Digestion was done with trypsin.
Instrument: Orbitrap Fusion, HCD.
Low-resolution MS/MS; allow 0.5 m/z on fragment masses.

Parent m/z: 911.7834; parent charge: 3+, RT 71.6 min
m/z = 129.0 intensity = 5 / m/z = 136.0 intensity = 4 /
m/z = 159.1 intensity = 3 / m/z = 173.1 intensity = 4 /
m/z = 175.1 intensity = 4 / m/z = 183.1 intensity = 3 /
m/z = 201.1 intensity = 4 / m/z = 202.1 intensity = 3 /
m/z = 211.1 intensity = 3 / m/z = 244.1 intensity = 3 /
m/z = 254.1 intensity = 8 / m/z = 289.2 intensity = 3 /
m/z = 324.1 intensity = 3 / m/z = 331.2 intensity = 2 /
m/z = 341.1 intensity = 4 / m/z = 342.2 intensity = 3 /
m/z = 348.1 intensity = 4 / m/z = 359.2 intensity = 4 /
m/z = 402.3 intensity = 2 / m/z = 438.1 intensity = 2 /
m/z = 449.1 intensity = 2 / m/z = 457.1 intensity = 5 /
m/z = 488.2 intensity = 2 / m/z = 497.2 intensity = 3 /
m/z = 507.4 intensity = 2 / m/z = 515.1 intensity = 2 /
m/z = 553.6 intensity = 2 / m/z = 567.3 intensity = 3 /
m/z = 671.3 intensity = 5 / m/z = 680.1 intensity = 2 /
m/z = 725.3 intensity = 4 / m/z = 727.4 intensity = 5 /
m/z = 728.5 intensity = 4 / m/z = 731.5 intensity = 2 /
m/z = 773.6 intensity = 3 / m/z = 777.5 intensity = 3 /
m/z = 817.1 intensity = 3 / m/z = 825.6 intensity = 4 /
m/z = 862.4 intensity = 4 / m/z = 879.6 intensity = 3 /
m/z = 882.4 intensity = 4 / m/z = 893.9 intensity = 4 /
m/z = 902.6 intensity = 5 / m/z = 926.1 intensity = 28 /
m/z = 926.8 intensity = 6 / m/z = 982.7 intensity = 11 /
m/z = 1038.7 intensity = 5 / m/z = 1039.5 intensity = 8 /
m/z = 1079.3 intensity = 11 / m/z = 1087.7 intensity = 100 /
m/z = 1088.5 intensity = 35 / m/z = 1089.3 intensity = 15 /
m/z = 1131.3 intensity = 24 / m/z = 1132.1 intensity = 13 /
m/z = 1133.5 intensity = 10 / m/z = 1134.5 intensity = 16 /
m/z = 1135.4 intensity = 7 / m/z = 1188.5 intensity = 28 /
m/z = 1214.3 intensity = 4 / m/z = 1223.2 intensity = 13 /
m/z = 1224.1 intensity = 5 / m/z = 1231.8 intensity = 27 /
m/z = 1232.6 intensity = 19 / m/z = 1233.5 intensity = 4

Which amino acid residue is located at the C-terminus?
Arginine, symbol R.

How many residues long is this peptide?
23 amino acid residues.

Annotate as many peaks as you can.
m/z 136.0: imm. Y
m/z 175.1: y(1)
m/z 254.1: b(3)-H2O
m/z 331.2: y(2)
m/z 341.1: b(4)-H2O
m/z 359.2: b(4)
m/z 825.6: y(12)++
m/z 926.1: y(14)++
m/z 982.7: y(15)++
m/z 1039.5: y(16)++
m/z 1087.7: y(17)++
m/z 1131.3: y(18)++
m/z 1188.5: y(19)++
m/z 1231.8: y(20)++

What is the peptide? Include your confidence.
{"ASISNSPLISNYQLYWNSYNSRR": "99%"}

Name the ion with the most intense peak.
Peak at m/z 1087.7, assigned y(17)++: the last 17 residues (PLISNYQLYWNSYNSRR), charge 2+.

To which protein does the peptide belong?
Protein NDRG2 (ndrg2, Q7ZY73), residues 215 to 237 (other genes whose proteins hold it: 2).